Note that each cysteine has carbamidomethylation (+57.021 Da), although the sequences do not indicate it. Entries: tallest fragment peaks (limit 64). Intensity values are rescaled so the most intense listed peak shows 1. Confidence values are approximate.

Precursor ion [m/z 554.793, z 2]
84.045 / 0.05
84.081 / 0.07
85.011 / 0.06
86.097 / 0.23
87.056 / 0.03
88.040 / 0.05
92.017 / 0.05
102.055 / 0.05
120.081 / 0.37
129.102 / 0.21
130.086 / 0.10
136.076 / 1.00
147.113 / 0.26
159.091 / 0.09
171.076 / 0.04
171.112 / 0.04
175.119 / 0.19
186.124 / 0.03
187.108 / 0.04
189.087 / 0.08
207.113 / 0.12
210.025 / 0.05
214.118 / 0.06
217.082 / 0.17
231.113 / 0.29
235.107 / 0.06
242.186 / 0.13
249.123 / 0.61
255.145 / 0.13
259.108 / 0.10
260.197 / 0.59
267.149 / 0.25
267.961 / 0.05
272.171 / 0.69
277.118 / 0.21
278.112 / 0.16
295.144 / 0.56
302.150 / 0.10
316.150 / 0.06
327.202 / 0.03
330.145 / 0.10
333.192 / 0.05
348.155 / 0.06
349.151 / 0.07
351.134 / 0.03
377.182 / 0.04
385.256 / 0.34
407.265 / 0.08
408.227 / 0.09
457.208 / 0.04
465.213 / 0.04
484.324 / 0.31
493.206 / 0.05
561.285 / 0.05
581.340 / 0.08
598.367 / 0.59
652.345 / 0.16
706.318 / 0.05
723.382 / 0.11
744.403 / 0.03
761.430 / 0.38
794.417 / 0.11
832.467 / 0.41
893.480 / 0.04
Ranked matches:
  EFAYNVIPR 99%
Elemental formula: C52H77N13O14; Monoisotopic mass: 1107.5713 Da; Intensity explained: 63%; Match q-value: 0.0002; Source protein: 1,4-alpha-glucan branching enzyme (PLOB_00008577, A0ABN8QRE4); Species: Porites lobata; Precursor neutral mass: 1107.571 Da; Order taken from the database: E1-F2
Peak annotations:
* 175.119 = y_1
* 272.171 = y_2
* 385.256 = y_3
* 484.324 = y_4
* 598.367 = y_5
* 761.430 = y_6
* 832.467 = y_7
* 277.118 = b_2
* 348.155 = b_3
* 255.145 = y_2-NH3
* 581.340 = y_5-NH3
* 744.403 = y_6-NH3
* 408.227 = y_7-NH3^2
* 259.108 = b_2-H2O
* 330.145 = b_3-H2O
* 493.206 = b_4-H2O
* 706.318 = b_6-H2O
* 102.055 = a_1
* 249.123 = a_2
* 186.124 = int. NV-CO
* 207.113 = int. AY-CO
* 214.118 = int. NV
* 235.107 = int. AY
* 278.112 = int. YN
* 327.202 = int. NVI
* 349.151 = int. AYN
* 377.182 = int. YNV
* 84.045 = immonium E-H2O
* 86.097 = immonium L/I
* 87.056 = immonium N
* 120.081 = immonium F
* 136.076 = immonium Y

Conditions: The sample was taken from Porites lobata. The sample: material: coral fragment; extract: host S9 post-mitochondrial protein fraction, tryptic digest. The digestion used trypsin. MS instrument: Q Exactive | fragmentation: HCD.